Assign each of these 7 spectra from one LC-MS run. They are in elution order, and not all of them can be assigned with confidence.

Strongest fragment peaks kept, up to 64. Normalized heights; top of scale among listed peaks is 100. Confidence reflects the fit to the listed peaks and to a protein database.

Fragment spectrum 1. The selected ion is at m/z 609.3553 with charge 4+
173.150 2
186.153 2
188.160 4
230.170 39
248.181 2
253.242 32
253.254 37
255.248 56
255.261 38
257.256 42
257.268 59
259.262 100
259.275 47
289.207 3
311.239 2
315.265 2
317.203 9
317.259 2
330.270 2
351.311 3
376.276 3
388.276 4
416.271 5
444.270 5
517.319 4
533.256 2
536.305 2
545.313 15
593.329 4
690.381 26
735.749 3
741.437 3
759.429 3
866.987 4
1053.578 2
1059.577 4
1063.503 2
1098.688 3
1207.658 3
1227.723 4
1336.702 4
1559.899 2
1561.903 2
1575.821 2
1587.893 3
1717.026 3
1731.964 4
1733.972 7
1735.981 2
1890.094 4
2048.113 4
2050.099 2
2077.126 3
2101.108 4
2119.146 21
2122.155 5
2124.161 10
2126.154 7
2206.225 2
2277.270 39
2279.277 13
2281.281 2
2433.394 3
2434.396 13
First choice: [TMT6plex]-SVEPVK[TMT6plex]EC[Carbamidomethyl]K[TMT6plex]PGC[Carbamidomethyl]K[TMT6plex] [90%]
Assigned peaks: tag ion (230.170) | a1 (289.207) | b1 (317.203) | y1 (376.276) | a2 (388.276) | b2 (416.271) | a3 (517.319) | y2 (536.305) | b3 (545.313) | y3 (593.329) | y4 (690.381) | b5 (741.437) | b6 (1098.688) | y6 (1207.658) | b7 (1227.723) | y7 (1336.702) | y10 (1890.094) | precursor (2434.396)

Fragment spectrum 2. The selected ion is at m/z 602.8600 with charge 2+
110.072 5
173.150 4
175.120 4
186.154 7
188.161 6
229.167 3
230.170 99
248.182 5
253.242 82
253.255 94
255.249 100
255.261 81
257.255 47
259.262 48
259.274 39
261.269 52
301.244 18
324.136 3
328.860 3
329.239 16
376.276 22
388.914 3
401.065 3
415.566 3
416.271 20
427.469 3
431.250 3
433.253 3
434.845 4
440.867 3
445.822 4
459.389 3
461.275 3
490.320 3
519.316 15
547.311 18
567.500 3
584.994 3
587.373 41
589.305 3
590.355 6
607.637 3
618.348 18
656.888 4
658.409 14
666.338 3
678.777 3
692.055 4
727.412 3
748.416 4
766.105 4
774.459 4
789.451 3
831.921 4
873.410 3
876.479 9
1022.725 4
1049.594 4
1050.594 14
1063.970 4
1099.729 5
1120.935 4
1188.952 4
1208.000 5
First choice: [TMT6plex]-VSMAPNK[TMT6plex] [99%]
Assigned peaks: tag ion (230.170) | a1 (301.244) | b1 (329.239) | y1 (376.276) | b2 (416.271) | y2 (490.320) | a3 (519.316) | b3 (547.311) | y3 (587.373) | a4 (590.355) | b4 (618.348) | y4 (658.409) | y5 (789.451) | y6 (876.479)

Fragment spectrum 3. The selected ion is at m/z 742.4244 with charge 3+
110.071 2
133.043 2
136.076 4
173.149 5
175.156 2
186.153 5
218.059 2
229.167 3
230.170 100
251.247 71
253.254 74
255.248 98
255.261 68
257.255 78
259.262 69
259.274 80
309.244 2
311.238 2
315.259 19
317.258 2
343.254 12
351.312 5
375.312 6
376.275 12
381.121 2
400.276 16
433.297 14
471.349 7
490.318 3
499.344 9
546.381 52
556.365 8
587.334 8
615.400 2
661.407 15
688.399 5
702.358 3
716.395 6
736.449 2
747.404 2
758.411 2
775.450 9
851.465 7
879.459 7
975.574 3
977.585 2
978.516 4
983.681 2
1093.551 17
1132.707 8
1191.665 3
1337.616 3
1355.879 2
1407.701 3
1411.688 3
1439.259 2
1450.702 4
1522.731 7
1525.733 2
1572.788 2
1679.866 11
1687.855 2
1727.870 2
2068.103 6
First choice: [TMT6plex]-IGVGC[Carbamidomethyl]YVDK[TMT6plex]NN[Deamidated]LGK[TMT6plex] [99%]
Assigned peaks: imm(C(cam)) (133.043) | imm(Y) (136.076) | tag ion (230.170) | a1 (315.259) | b1 (343.254) | y1 (376.275) | int. GC[Carbamidomethyl]Y (381.121) | b2 (400.276) | y2 (433.297) | a3 (471.349) | b3 (499.344) | y3 (546.381) | b4 (556.365) | int. DK[TMT6plex]N (587.334) | y4 (661.407) | a5 (688.399) | int. DK[TMT6plex]NN[Deamidated] (702.358) | b5 (716.395) | y5 (775.450) | a6 (851.465) | b6 (879.459) | b8 (1093.551) | y6 (1132.707)

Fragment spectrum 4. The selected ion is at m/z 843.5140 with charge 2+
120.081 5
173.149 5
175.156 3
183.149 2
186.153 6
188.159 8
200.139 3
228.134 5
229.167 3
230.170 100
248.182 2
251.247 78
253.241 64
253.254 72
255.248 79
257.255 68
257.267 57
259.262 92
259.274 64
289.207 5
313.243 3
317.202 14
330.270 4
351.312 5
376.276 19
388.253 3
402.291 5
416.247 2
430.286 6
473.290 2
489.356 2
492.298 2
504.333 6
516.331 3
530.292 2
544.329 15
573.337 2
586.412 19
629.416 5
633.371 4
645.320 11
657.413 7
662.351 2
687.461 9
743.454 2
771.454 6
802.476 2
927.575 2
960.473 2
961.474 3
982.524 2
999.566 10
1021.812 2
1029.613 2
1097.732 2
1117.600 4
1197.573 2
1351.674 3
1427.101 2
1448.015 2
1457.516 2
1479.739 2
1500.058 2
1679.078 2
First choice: [TMT6plex]-SININLDTPIK[TMT6plex] [45%]; alternatively [TMT6plex]-SLNINLDTPIK[TMT6plex] [45%]
Assigned peaks, assuming the first: tag ion (230.170) | a1 (289.207) | b1 (317.202) | y1 (376.276) | a2 (402.291) | b2 (430.286) | y2 (489.356) | a3 (516.331) | b3 (544.329) | y3 (586.412) | a4 (629.416) | b4 (657.413) | y4 (687.461) | b5 (771.454) | b7 (999.566) | y7 (1029.613)

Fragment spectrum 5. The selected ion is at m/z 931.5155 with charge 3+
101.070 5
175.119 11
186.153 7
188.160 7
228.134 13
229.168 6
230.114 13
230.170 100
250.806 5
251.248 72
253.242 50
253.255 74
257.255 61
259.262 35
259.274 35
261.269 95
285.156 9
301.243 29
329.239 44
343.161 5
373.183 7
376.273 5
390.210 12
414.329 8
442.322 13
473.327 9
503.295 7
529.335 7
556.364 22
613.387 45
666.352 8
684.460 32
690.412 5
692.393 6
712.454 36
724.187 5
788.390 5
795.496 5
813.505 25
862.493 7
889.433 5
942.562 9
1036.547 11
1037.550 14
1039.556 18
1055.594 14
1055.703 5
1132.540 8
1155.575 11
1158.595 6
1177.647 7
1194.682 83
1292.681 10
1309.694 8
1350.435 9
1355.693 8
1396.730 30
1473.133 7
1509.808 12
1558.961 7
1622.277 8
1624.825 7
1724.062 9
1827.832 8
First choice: [TMT6plex]-VLNGVTQNLDISN[Deamidated]GNK[TMT6plex]YIGGTR [99%]
Assigned peaks: imm(Q) (101.070) | y1 (175.119) | int. IGG (228.134) | tag ion (230.170) | int. LNG (285.156) | a1 (301.243) | b1 (329.239) | int. NLD (343.161) | y4-NH3 (373.183) | y4 (390.210) | a2 (414.329) | b2 (442.322) | y5 (503.295) | b3 (556.364) | b4 (613.387) | y6 (666.352) | a5 (684.460) | int. GNK[TMT6plex]Y (692.393) | b5 (712.454) | b6-H2O (795.496) | b6 (813.505) | b8 (1055.594) | y9-NH3 (1177.647) | y9 (1194.682) | y10-NH3 (1292.681) | y10 (1309.694) | y11 (1396.730) | y12 (1509.808) | y13 (1624.825)

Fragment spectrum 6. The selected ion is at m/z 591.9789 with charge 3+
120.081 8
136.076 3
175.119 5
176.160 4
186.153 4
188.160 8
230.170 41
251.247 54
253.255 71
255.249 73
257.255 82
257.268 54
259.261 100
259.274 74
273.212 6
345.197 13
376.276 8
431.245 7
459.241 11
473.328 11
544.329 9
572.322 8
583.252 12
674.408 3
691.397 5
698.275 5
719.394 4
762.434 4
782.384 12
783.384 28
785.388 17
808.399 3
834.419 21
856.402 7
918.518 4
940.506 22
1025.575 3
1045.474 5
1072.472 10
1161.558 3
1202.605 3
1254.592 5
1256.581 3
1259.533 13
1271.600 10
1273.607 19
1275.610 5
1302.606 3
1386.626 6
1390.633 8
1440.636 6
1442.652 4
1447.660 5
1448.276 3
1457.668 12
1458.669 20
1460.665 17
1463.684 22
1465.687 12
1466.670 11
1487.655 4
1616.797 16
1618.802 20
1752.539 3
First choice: [TMT6plex]-DNLFDLMSNPK[TMT6plex] plus a sodium ion in place of a proton (+21.982 Da), site not determined [40%]
Assigned peaks: imm(F) (120.081) | tag ion (230.170) | b1 (345.197) | y1 (376.276) | a2 (431.245) | b2 (459.241) | y2 (473.328) | a3 (544.329) | b3 (572.322) | y4 (674.408) | a4 (691.397) | b4 (719.394) | b5 (856.402) | y8 (1202.605)

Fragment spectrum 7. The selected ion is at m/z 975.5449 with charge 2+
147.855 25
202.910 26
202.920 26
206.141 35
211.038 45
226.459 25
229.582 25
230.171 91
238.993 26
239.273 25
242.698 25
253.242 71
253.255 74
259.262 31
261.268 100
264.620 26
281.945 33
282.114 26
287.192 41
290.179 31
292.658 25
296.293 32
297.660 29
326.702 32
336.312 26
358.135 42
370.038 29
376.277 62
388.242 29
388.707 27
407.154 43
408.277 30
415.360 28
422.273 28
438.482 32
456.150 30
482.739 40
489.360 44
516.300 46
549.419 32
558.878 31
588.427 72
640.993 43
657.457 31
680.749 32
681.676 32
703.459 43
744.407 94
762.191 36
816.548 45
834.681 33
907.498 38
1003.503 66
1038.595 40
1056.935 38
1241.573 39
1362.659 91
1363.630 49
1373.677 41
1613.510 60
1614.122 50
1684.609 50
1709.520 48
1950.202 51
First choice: [TMT6plex]-GTQLN[Deamidated]QMMIDVLK[TMT6plex] [98%]
Assigned peaks: tag ion (230.171) | b1 (287.192) | y1 (376.277) | b2 (388.242) | y2 (489.360) | b3 (516.300) | y3 (588.427) | y4 (703.459) | b5 (744.407) | y5 (816.548) | b7 (1003.503) | b10 (1362.659)

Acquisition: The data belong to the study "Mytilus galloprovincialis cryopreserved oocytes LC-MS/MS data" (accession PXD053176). The specimen is from Mytilus galloprovincialis. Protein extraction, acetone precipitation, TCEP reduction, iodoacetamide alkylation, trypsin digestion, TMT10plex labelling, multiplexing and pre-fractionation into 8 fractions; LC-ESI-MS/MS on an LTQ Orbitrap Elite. Conditions of this sample: material: oocytes; multiplexed conditions: seawater control, DMSO 1.5 M, ethylene glycol 1.5 M, each cryoprotectant with flash freezing or monitored slow freezing; fraction: 6. The protease here was trypsin. The data come from LTQ Orbitrap Elite.